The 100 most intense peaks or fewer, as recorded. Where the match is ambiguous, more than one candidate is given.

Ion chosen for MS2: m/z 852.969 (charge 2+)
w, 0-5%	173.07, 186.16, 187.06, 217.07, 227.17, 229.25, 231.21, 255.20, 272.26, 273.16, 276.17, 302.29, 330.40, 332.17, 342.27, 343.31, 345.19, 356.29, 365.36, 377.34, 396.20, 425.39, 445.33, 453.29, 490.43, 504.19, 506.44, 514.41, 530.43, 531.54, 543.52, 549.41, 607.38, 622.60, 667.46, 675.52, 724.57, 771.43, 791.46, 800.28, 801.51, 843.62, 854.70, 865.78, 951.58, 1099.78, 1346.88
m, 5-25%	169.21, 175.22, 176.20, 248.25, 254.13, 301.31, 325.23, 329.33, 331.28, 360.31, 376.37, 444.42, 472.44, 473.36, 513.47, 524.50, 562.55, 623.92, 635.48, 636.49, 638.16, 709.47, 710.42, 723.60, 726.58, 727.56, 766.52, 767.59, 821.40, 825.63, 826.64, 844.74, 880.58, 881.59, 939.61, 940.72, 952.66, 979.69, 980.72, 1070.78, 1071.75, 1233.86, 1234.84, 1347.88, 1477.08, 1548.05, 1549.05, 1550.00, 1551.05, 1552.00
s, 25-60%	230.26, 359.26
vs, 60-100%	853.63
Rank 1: (tmt)-EIYMNVPVGAAGVR
Reliability: 99%
Runners-up: none
Modifications: a TMT 6/10/11-plex tag on the N-terminus; Molecular formula: C73[13C]4H126N19[15N]O21S; Theoretical neutral mass: 1703.9232 Da; Intensity explained: 27%; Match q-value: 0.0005; Protein match: APOBEC1 complementation factor (A1CF, Q9NQ94); Residues: 381-394; Species: Homo sapiens; Neutral mass: 1703.923 Da; Order not fixed by the main ion series: P7-V8, A10-V13
Fragment ions: 175.22 [y1+]; 331.28 [y3+ or a1+]; 359.26 [b1+]; 360.31 [b1+ isotope]; 444.42 [a2+]; 472.44 [b2+]; 473.36 [y5+]; 530.43 [y6+]; 607.38 [a3+]; 635.48 [b3+]; 709.47 [y8-NH3+]; 726.58 [y8+]; 766.52 [b4+]; 767.59 [b4+ isotope]; 825.63 [y9+]; 880.58 [b5+]; 939.61 [y10+]; 951.58 [a6+]; 979.69 [b6+]; 1070.78 [y11+]; 1233.86 [y12+]

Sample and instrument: Sample: Homo sapiens. Digestion: trypsin. The measurements used Orbitrap Fusion as the mass spectrometer and HCD for fragmentation. Expect fragment mass errors of up to 0.5 m/z.